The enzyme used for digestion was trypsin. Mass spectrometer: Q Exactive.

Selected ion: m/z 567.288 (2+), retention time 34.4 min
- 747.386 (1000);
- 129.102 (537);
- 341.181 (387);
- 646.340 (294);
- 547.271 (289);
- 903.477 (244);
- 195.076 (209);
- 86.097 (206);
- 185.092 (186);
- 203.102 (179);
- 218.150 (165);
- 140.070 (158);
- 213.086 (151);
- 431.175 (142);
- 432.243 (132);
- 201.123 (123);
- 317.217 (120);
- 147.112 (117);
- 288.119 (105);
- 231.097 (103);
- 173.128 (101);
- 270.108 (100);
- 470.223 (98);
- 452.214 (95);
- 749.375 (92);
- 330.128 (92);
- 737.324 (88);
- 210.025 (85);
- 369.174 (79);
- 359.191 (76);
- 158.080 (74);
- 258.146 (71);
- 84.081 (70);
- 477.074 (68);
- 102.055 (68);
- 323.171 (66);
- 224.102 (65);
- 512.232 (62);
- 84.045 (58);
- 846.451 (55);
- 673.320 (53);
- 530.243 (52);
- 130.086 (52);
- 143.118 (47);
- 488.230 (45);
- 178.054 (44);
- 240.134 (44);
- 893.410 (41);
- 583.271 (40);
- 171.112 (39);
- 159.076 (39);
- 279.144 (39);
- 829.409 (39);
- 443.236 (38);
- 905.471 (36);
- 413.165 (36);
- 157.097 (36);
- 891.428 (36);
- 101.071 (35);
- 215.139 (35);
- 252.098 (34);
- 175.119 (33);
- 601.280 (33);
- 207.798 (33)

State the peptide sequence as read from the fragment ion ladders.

The precursor sits at m/z 567.288 with charge 2+, so the neutral mass is 1132.561 Da.

y ions, from the C-terminus, starting at water plus a proton (19.018):
y1 147.112: +128.094 = K
y2 218.150: +71.038 = A
y3 317.217: +99.067 = V
y4 432.243: +115.026 = D
y5 547.271: +115.028 = D
y6 646.340: +99.069 = V
y7 747.386: +101.046 = T
y8 846.451: +99.065 = V
y9 903.477: +57.026 = G
Whole peptide (MH+) minus the last y ion: 230.09 = a gap (could be E + T, or M + V, in either order)

From the N-terminus, the b series, with one proton (1.007) as its origin:
b2 231.097: +230.090 = a gap (could be E + T, or M + V, in either order)
b3 288.119: +57.022 = G
b5 488.230: +200.111 = a gap (could be L/I + S, or T + V, in either order)

Sequence with mass gaps: [230.090]GVTVDDVAK.

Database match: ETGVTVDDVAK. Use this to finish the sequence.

230.090 Da is ET, whose residues add up to 230.090.
The whole peptide comes to 1132.561 Da, against 1132.561 measured.

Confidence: 99%
Fragment ions:
y1+	147.112
y2+	218.150
y3+	317.217
y4+	432.243
y5+	547.271
y6+	646.340
y7+	747.386
y8+	846.451
y9+	903.477
b2+	231.097
b3+	288.119
b5+	488.230
y1-H2O+	129.102
y1-NH3+	130.086
y2-NH3+	201.123
y5-NH3+	530.243
y9-H2O++	443.236
b2-H2O+	213.086
b3-H2O+	270.108
b4-H2O+	369.174
b5-H2O+	470.223
a1+	102.055
a2+	203.102
VA-CO internal	143.118
GV internal	157.097
TG internal	159.076
VA internal	171.112
TGV-H2O internal	240.134
TGV internal	258.146
VDD internal	330.128
TGVT internal	359.191
TVDD internal	431.175
immonium E-H2O	84.045
immonium K-NH3	84.081